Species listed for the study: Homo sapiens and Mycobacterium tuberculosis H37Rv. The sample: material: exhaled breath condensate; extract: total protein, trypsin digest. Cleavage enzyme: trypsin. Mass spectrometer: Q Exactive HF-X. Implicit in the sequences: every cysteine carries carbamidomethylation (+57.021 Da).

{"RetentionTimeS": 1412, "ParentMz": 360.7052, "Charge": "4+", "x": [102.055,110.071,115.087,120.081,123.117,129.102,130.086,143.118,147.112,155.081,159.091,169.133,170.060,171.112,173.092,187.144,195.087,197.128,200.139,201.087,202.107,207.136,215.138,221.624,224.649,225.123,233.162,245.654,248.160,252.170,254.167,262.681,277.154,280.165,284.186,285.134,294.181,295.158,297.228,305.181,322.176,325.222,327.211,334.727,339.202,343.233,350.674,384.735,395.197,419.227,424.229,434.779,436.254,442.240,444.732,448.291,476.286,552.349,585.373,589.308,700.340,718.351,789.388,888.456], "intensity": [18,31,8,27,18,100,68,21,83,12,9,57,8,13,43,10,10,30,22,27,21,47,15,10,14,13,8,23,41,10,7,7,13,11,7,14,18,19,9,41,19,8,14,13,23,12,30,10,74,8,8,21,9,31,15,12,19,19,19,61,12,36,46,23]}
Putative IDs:
- NLKPVVAEFHGTK	0.99
Formula: C66H106N18O18; Calculated mass: 1438.7932 Da; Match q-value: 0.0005; Species: Bos taurus; Peptide ends: one end was not made by the enzyme; Residues the ladder does not order: N1-V5
What each peak is:
* 147.112 = y1+
* 248.160 = y2+
* 305.181 = y3+
* 442.240 = y4+
* 221.624 = y4++
* 589.308 = y5+
* 295.158 = y5++
* 718.351 = y6+
* 789.388 = y7+
* 395.197 = y7++
* 888.456 = y8+
* 444.732 = y8++
* 552.349 = b5+
* 129.102 = y1-H2O+
* 130.086 = y1-NH3+
* 424.229 = y4-H2O+
* 700.340 = y6-H2O+
* 350.674 = y6-H2O++
* 339.202 = b3-NH3+
* 436.254 = b4-NH3+
* 200.139 = a2+
* 143.118 = internal VA-CO
* 169.133 = internal PV-CO
* 171.112 = internal VA
* 173.092 = internal AE-CO
* 195.087 = internal HG
* 197.128 = internal PV
* 201.087 = internal AE
* 285.134 = internal FH
* 325.222 = internal KPV
* 102.055 = immonium E
* 110.071 = immonium H
* 120.081 = immonium F